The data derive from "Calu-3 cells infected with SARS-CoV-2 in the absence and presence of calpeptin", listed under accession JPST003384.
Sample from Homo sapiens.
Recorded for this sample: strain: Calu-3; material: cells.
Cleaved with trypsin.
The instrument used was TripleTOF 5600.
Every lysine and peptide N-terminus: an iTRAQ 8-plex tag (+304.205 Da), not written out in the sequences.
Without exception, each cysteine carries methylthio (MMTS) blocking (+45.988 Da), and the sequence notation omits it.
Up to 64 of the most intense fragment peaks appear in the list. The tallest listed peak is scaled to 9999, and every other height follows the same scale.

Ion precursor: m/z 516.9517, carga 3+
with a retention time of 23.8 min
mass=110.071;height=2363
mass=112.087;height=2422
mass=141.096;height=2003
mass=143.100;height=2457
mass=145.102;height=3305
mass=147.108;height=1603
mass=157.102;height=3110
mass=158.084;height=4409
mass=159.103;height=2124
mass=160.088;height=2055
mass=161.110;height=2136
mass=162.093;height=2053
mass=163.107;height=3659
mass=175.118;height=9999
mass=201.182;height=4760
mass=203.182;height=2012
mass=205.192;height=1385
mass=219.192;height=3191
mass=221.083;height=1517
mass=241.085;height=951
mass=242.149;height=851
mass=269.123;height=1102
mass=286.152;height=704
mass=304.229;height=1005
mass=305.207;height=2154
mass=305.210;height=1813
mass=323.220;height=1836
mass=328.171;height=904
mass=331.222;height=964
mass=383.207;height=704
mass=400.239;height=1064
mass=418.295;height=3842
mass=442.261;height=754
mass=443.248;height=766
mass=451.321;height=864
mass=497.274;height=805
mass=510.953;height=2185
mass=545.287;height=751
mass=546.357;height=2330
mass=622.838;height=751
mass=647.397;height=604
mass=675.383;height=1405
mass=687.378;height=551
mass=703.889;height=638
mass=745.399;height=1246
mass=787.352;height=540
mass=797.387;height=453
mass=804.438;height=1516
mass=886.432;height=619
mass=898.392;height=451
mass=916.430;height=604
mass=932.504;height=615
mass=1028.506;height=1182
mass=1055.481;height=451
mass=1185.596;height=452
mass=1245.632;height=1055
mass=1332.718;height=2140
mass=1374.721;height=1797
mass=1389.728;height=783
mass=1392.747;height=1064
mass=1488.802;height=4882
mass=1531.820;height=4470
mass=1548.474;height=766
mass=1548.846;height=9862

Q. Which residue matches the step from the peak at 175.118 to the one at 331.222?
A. The residue mass of arginine (R) is 156.101, which matches the gap of 156.104.

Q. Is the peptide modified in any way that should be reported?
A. The answer is no.

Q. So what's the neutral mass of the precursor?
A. 1547.833 Da, calculated as (m/z − 1.00728) × 3.

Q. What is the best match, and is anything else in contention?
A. {"LQEEERERR": "99%"}

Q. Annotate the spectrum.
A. 175.118 y1 | 331.222 y2 | 745.399 y5 | 418.295 b1 | 546.357 b2 | 804.438 b4 | 545.287 b6(2+) | 1374.721 b8 | 647.397 a3 | 510.953 p-H2O(3+) | 112.087 R-NH3 immonium | 305.210 intact tag

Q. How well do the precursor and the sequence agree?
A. The error is +0.6 ppm relative to the theoretical m/z of 516.9514.

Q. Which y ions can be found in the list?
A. y1, y2 and y5.

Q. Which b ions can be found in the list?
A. b1, b2, b4, b6 and b8.